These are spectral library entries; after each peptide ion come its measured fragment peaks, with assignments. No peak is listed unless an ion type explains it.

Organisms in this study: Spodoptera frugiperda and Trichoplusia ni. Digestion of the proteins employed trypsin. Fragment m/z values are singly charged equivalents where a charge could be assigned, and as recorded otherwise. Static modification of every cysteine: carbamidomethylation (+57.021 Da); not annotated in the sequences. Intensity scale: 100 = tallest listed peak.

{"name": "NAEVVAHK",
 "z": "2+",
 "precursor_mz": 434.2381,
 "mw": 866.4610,
 "peaks": [[110.072,92,"imm H"],[129.102,39,"y1-H2O+"],[130.086,30,"y1-NH3+"],[147.113,26,"y1+"],[158.092,100,"a2+"],[169.061,7,"b2-NH3+"],[173.092,5,"internal AE-CO"],[186.087,50,"b2+"],[199.145,3,"internal VV"],[201.087,6,"internal AE"],[209.103,28,"internal AH"],[266.161,34,"y2-H2O+"],[284.172,44,"y2+"],[298.107,10,"b3-NH3+"],[308.172,8,"internal VAH"],[315.130,21,"b3+"],[454.279,32,"y4+"],[553.347,47,"y5+"],[664.376,8,"y6-H2O+"],[682.383,25,"y6+"],[753.423,5,"y7+"]]}
Confidence in the match: almost certain, 99%

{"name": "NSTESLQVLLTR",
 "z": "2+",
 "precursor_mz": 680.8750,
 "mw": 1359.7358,
 "peaks": [[173.129,7,"internal SL-CO"],[174.087,38,"a2+"],[175.119,37,"y1+"],[183.113,8,"internal SL-H2O"],[184.072,6,"b2-H2O+"],[185.056,8,"b2-NH3+"],[185.165,8,"internal VL-CO"],[200.139,27,"internal QV-CO"],[201.124,7,"internal SL"],[202.082,45,"b2+"],[203.103,11,"internal TE-CO"],[213.087,8,"internal TE-H2O"],[213.160,6,"internal VL"],[215.139,6,"internal LT"],[228.134,15,"internal QV"],[231.097,13,"internal TE"],[242.150,9,"internal LQ"],[259.140,9,"y2-NH3+"],[276.167,26,"y2+"],[285.119,26,"b3-H2O+"],[300.119,15,"internal STE-H2O"],[311.171,10,"internal SLQ-H2O"],[318.129,8,"internal STE"],[329.182,9,"internal SLQ"],[341.219,6,"internal LQV"],[389.251,37,"y3+"],[414.162,6,"b4-H2O+"],[502.335,44,"y4+"],[601.404,47,"y5+"],[711.452,7,"y6-H2O+"],[712.438,12,"y6-NH3+"],[729.461,73,"y6+"],[842.546,40,"y7+"],[929.578,100,"y8+"],[1040.606,12,"y9-H2O+"],[1058.620,69,"y9+"],[1141.660,9,"y10-H2O+"],[1159.669,46,"y10+"]]}
Confidence in the match: almost certain, 99%

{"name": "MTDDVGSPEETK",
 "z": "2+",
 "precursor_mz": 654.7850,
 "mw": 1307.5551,
 "peaks": [[129.102,50,"y1-H2O+"],[130.086,16,"y1-NH3+"],[147.113,29,"y1+"],[205.101,57,"a2+"],[215.084,9,"b2-H2O+"],[217.082,14,"internal TD"],[227.102,19,"internal PE"],[233.095,36,"b2+"],[248.161,25,"y2+"],[332.109,43,"internal TDD"],[348.123,9,"b3+"],[356.145,36,"internal PEE"],[359.193,21,"y3-H2O+"],[377.202,12,"y3+"],[457.195,14,"internal PEET"],[463.149,26,"b4+"],[585.289,11,"y5-H2O+"],[603.299,88,"y5+"],[690.330,18,"y6+"],[729.343,15,"y7-H2O+"],[747.351,100,"y7+"],[846.420,28,"y8+"],[961.447,18,"y9+"],[1076.475,35,"y10+"],[1177.521,18,"y11+"]]}
Confidence in the match: almost certain, 99%

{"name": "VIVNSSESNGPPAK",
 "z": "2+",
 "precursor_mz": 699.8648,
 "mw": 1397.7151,
 "peaks": [[127.087,2,"internal GP-CO"],[129.102,6,"y1-H2O+"],[130.086,3,"y1-NH3+"],[147.113,6,"y1+"],[155.081,2,"internal GP"],[169.097,5,"internal PA"],[185.165,100,"a2+"],[186.124,4,"internal VN-CO"],[202.082,6,"internal NS"],[213.160,76,"b2+"],[214.119,12,"internal VN"],[218.150,3,"y2+"],[266.151,6,"internal PPA"],[301.150,5,"internal VNS"],[312.228,5,"b3+"],[315.202,8,"y3+"],[323.172,2,"internal GPPA"],[327.203,2,"internal IVN"],[394.244,5,"y4-H2O+"],[412.256,36,"y4+"],[469.278,22,"y5+"],[566.294,4,"y6-NH3+"],[583.323,11,"y6+"],[670.351,24,"y7+"],[799.394,10,"y8+"],[886.425,18,"y9+"],[955.453,2,"y10-H2O+"],[956.437,4,"y10-NH3+"],[973.459,31,"y10+"],[1069.486,2,"y11-H2O+"],[1070.477,16,"y11-NH3+"],[1087.502,41,"y11+"],[1169.545,12,"y12-NH3+"],[1186.569,31,"y12+"]]}
Confidence in the match: almost certain, 99%